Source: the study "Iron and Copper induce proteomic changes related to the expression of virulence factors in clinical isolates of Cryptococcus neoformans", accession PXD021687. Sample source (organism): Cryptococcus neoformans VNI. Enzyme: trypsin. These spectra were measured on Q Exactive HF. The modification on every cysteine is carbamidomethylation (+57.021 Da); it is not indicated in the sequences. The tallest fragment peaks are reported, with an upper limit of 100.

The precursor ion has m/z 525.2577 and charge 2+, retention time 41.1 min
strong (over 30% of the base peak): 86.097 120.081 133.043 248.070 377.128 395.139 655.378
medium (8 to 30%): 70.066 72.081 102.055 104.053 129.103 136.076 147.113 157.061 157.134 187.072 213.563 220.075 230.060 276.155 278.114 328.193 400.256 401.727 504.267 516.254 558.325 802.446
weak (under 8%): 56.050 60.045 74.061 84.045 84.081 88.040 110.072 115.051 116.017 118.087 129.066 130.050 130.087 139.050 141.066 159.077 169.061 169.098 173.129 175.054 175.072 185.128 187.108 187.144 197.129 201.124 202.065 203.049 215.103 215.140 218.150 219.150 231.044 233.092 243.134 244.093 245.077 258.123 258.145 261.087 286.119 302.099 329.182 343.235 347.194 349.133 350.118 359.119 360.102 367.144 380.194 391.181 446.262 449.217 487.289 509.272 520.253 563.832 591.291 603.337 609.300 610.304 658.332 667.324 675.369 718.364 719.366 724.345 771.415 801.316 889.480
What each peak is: [(147.113, "y1 +K"), (343.235, "y3 +PV"), (400.256, "y4 +G"), (487.289, "y5 +S"), (558.325, "y6 +A"), (655.378, "y7 +P"), (328.193, "y7++"), (802.446, "y8 +F"), (401.727, "y8++"), (889.480, "y9 +S"), (248.070, "b2 +CS"), (395.139, "b3 +F"), (129.103, "y1-H2O"), (130.087, "y1-NH3"), (230.060, "b2-H2O"), (377.128, "b3-H2O"), (133.043, "a1"), (220.075, "a2"), (367.144, "a3"), (516.254, "prec-H2O++"), (141.066, "int. AS-H2O"), (159.077, "int. AS"), (169.098, "int. PA"), (197.129, "int. PV"), (509.272, "int. PASGPV"), (60.045, "immonium S"), (70.066, "immonium P"), (72.081, "immonium V"), (84.081, "immonium K-NH3"), (120.081, "immonium F")]
Top hit: CSFPASGPVK
Est. probability: 99%
Lower-ranked matches: none
Elemental formula: C46H72N12O14S; Calculated monoisotopic mass: 1048.5012 Da; Error: -0.3 ppm; Bonds covered: 8 of 9; Source protein: NAD-specific glutamate dehydrogenase (CNAG_00879, J9VU39); Protein positions: 210-219; Precursor neutral mass: 1048.501 Da; Order not shown by the fragments: P8-V9